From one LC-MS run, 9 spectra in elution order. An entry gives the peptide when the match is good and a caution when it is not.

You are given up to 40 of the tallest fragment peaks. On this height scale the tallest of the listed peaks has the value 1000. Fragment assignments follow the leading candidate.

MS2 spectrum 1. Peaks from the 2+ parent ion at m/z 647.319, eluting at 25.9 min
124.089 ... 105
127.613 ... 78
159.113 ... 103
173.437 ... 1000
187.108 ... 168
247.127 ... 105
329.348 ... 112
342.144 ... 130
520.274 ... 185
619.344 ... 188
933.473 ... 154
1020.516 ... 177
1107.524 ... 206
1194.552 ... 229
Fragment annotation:
y6	619.344
y12	1107.524
y13	1194.552
b2	187.108
a2	159.113
Peptide candidates: {"VSGTESGGEKAGSK": "possible"}

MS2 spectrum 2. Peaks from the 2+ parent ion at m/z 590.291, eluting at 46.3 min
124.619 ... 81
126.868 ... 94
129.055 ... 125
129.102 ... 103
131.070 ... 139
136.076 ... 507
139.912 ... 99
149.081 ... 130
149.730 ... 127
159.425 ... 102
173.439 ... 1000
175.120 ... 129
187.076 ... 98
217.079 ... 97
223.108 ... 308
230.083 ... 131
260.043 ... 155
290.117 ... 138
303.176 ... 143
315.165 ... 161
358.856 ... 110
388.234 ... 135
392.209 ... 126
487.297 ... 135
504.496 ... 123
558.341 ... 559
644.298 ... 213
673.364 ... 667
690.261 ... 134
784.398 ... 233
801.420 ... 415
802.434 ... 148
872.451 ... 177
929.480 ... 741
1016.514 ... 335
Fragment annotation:
y1	175.120
y3	388.234
y4	487.297
y5	558.341
y6	673.364
y7	801.420
y8	872.451
y9	929.480
y10	1016.514
y7-NH3	784.398
y7-H2O++	392.209
b3-H2O	290.117
a2	223.108
imm(Y)	136.076
Peptide candidates: {"YSGAQDAVNVR": "confident"}
Calculated monoisotopic mass: 1178.5680 Da
Backbone bonds with an ion: 9 of 10
Order not fixed by the main ion series: N9-V10

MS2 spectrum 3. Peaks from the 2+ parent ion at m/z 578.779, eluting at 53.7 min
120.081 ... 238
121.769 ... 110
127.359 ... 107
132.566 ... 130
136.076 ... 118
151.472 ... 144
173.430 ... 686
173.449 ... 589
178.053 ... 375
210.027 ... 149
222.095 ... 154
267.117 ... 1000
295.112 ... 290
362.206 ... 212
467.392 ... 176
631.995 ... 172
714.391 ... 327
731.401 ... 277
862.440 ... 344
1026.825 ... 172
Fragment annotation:
y3	362.206
y6	731.401
y7	862.440
b2	295.112
y6-NH3	714.391
a2	267.117
imm(Y)	136.076
Peptide candidates: {"MYMQQIQSK": "probable"}
Calculated monoisotopic mass: 1155.5417 Da
Backbone bonds with an ion: 3 of 8
Order not fixed by the main ion series: M1-Y2, Q4-I6, Q7-K9

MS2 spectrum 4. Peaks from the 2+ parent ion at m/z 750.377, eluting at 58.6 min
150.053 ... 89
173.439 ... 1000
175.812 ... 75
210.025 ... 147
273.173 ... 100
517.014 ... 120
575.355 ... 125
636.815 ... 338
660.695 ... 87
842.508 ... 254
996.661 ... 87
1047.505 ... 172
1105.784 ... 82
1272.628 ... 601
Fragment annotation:
y5	575.355
y9	1047.505
y11	1272.628
y11++	636.815
Peptide candidates: {"VQPQNDQDSILSR": "probable"}
Calculated monoisotopic mass: 1498.7376 Da
Backbone bonds with an ion: 3 of 12
Order not fixed by the main ion series: V1-Q2, P3-Q4, N5-D8, S9-R13

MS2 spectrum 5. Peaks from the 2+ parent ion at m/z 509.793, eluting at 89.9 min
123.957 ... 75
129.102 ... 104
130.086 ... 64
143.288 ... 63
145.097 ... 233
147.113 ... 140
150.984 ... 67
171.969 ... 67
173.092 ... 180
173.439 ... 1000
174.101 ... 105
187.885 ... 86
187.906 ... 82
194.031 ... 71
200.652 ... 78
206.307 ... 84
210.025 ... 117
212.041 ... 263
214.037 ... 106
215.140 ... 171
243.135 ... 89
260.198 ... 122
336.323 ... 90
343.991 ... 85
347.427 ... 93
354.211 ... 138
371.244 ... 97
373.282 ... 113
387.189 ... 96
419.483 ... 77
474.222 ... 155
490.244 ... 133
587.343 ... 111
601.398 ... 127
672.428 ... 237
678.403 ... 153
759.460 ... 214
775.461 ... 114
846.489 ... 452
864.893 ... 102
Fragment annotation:
y1	147.113
y2	260.198
y3	373.282
y5	601.398
y6	672.428
y7	759.460
y8	846.489
b2	173.092
y1-H2O	129.102
y1-NH3	130.086
a2	145.097
int. SALD	387.189
Peptide candidates: {"ATSSALDLLK": "confident"}
Calculated monoisotopic mass: 1017.5706 Da
Backbone bonds with an ion: 7 of 9
Order not fixed by the main ion series: A1-T2, L6-D7

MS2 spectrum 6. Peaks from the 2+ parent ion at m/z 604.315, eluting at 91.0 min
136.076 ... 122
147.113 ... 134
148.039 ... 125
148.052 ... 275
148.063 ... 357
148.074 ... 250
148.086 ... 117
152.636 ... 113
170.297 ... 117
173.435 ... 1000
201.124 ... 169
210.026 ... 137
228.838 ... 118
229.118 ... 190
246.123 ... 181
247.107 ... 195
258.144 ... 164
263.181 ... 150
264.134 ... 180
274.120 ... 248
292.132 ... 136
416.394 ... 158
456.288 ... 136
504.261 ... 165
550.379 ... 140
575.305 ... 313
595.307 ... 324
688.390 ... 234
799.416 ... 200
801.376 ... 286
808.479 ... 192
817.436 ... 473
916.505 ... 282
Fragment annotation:
y1	147.113
y4	504.261
y5	575.305
y6	688.390
y7	817.436
y8	916.505
b2	292.132
y2-H2O	258.144
y7-H2O	799.416
b2-H2O	274.120
b7-H2O	801.376
a2	264.134
prec-H2O++	595.307
int. VE-CO	201.124
int. VE	229.118
imm(Y)	136.076
Peptide candidates: {"QYVELADLEK": "confident"}
Calculated monoisotopic mass: 1206.6132 Da
Backbone bonds with an ion: 6 of 9
Order not fixed by the main ion series: Q1-Y2, D7-E9

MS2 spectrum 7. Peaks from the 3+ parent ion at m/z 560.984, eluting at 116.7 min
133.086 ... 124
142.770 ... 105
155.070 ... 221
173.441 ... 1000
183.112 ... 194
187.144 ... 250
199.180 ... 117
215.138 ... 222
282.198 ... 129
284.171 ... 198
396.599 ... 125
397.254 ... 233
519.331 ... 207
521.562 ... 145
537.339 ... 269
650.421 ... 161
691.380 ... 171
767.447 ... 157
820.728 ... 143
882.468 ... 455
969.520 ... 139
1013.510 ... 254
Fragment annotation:
y2	284.171
y3	397.254
y6	767.447
y7	882.468
y8	1013.510
b5-H2O	537.339
b6-H2O	650.421
Peptide candidates: {"QVITLLMDEQLLHK": "probable"}
Calculated monoisotopic mass: 1679.9280 Da
Backbone bonds with an ion: 5 of 13
Order not fixed by the main ion series: Q1-L6, E9-L11, H13-K14

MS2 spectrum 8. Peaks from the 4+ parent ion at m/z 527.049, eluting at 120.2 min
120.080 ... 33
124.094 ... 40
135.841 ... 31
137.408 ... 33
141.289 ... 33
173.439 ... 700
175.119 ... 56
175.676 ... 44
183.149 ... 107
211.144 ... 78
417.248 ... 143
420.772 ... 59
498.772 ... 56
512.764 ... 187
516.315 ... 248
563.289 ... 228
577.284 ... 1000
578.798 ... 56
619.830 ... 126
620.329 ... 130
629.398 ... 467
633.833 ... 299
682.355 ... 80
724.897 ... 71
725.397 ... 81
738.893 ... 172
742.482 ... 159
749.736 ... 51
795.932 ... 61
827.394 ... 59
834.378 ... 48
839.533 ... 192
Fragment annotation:
y1	175.119
y3	417.248
y4	516.315
y5	629.398
y6	742.482
y7	839.533
b9++	512.764
b10++	577.284
b11++	633.833
b12++	682.355
b13++	738.893
int. IP-CO	183.149
int. IP	211.144
Peptide candidates: {"RGERPEGLEEIPLLVLER": "probable"}
Calculated monoisotopic mass: 2104.1641 Da
Backbone bonds with an ion: 8 of 17
Order not fixed by the main ion series: R1-E9, L16-E17

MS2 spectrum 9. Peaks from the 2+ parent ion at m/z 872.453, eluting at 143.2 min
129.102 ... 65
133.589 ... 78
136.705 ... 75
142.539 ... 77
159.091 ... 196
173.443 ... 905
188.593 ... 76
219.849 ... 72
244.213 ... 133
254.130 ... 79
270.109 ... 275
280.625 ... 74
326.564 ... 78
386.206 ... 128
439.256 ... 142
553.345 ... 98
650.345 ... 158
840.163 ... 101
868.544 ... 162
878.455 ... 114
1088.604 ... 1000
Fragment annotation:
y5	650.345
y7	878.455
y9	1088.604
b3	270.109
y1-H2O	129.102
y3-H2O	386.206
int. PILD	439.256
imm(W)	159.091
Peptide candidates: {"GPDWSIPILDFVEQK": "probable"}
Calculated monoisotopic mass: 1742.8879 Da
Backbone bonds with an ion: 4 of 14
Order not fixed by the main ion series: G1-D3, W4-I6, P7-I8, L9-D10, F11-K15

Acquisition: Species: Mus musculus. The sample: material: testis lysate; treatment: SLX/SLXL1 antibody immunoprecipitation. Digestion of the proteins employed trypsin. The spectra were recorded with HCD fragmentation.